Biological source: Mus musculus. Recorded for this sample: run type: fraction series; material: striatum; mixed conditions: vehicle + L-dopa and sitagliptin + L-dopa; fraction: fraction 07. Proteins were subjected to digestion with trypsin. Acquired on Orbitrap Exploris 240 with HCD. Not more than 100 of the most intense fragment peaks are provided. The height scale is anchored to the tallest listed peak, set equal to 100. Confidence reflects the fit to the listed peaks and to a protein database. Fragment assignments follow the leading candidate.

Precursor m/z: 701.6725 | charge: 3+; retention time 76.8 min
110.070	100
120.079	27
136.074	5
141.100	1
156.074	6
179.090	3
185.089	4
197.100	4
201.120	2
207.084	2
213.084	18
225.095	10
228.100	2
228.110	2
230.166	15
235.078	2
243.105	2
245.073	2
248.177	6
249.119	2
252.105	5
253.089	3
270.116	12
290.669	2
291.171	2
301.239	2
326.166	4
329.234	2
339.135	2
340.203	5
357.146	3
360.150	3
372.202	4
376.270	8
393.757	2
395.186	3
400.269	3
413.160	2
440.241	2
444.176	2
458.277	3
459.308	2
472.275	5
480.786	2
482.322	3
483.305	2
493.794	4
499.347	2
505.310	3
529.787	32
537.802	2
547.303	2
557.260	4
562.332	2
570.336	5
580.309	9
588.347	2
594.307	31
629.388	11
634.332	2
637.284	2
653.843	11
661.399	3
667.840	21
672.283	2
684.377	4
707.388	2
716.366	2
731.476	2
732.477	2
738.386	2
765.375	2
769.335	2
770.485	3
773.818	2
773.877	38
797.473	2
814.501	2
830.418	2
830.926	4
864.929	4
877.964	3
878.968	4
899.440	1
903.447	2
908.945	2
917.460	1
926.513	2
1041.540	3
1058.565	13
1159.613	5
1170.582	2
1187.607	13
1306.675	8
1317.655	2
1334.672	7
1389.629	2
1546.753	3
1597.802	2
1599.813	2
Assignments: 270.116 [y2], 357.146 [y3], 444.176 [y4], 557.260 [y5], 672.283 [y6], 769.335 [y7], 499.347 [b2], 814.501 [b5], 472.275 [b6 2+], 1058.565 [b7], 529.787 [b7 2+], 1187.607 [b8], 594.307 [b8 2+], 1334.672 [b9], 667.840 [b9 2+], 716.366 [b10 2+], 1546.753 [b11], 773.877 [b11 2+], 830.418 [b12 2+], 252.105 [y2-H2O], 253.089 [y2-NH3], 339.135 [y3-H2O], 482.322 [b2-NH3], 629.388 [b3-NH3], 797.473 [b5-NH3], 926.513 [b6-NH3], 1041.540 [b7-NH3], 1170.582 [b8-NH3], 1317.655 [b9-NH3], 864.929 [b13-H2O 2+], 908.945 [b14-NH3 2+], 1159.613 [a8], 1306.675 [a9], 185.089 [int. PD-CO], 197.100 [int. SH-CO], 201.120 [int. LS], 207.084 [int. SH-H2O], 213.084 [int. PD], 225.095 [int. SH], 245.073 [int. ED], 326.166 [int. PDL], 360.150 [int. FPD], 413.160 [int. PAED], 637.284 [int. PDLSSH], 110.070 [imm(H)], 120.079 [imm(F)], 230.166 [intact tag]
Candidate peptides:
#1 [TMT6plex]-LRFPAEDEFPDLSSHN, 0.99
PTMs: a TMT 6/10/11-plex tag on the N-terminus; Chemical formula: C91[13C]4H140N23[15N]O30; Theoretical neutral mass: 2102.0272 Da; Error: -15.0 ppm; Organism: Mus musculus; Measured neutral mass: 2101.996 Da; Order taken from the database: L1-R2, F3-A5, H15-N16